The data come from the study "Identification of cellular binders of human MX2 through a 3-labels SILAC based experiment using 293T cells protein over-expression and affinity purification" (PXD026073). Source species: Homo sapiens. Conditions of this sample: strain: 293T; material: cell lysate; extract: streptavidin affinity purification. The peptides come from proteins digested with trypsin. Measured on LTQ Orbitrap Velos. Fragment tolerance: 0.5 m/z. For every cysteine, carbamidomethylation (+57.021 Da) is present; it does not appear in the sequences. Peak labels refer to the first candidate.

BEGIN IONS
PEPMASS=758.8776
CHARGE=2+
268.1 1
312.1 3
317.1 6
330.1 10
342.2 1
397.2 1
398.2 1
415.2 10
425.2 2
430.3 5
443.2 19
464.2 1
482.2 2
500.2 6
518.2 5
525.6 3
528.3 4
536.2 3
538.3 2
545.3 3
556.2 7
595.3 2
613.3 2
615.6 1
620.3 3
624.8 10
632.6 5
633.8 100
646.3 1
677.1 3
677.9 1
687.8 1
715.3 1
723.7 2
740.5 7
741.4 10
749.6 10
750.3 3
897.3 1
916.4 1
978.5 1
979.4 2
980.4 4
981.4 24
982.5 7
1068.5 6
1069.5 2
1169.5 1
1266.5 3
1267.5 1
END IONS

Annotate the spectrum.
y6 at 620.3, y8^2 +TY at 443.2, y9 +P at 981.4, y10 +S at 1068.5, y12 +PT at 1266.5, y12^2 at 633.8, b5 at 536.2, b8 +PTY at 897.3, y3-H2O at 317.1, y9-H2O^2 at 482.2, y12-H2O^2 at 624.8, b3-H2O at 330.1, b5-H2O at 518.2, p-H2O^2 at 749.6, y9 13C at 982.5, y10 13C at 1069.5, y12 13C at 1267.5

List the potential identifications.
YSPTSPTYSPTSPK(+4), probability 0.99

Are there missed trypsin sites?
No.

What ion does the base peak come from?
What appears at m/z 633.8 is y12^2, namely the last 12 residues (PTSPTYSPTSPK), charge 2+.

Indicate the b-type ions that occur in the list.
b5 and b8.